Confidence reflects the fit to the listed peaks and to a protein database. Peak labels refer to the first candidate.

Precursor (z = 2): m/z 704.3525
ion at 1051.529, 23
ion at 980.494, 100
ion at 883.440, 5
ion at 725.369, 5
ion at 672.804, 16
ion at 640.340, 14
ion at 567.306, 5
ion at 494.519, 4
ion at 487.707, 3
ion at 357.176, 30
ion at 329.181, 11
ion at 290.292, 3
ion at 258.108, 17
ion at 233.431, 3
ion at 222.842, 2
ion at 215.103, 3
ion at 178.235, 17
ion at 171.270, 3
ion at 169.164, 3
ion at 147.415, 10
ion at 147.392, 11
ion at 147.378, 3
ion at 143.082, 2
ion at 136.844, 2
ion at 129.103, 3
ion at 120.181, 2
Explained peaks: 980.494 (y10) | 357.176 (b3) | 1051.529 (y11) | 258.108 (b2) | 329.181 (a3) | 883.440 (y9) | 725.369 (y7) | 567.306 (y5) | 215.103 (internal DV) | 143.082 (b1)
Best hit: [Carbamyl]-VDVAPSAASPHSAR
How sure: 85%
Other contenders: nothing close
Chemical formula: C58H94N20O21
Monoisotopic mass: 1406.6902 Da
Matched intensity: 67%
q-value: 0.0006
Observed mass: 1406.690 Da
Order not fixed by the main ion series: S6-A7, A8-S9, P10-R14

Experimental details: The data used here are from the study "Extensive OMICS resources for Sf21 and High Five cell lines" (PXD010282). Species listed for the study: Spodoptera frugiperda and Trichoplusia ni. Recorded for this sample: strain: High Five; material: cells; extract: tryptic peptides, high pH reversed-phase prefractionated; method: MaxQuant Andromeda peak list, HCD FTMS. The peptides result from digestion with trypsin. Multiply charged fragments may be listed at their singly charged m/z, since the data were charge-deconvoluted.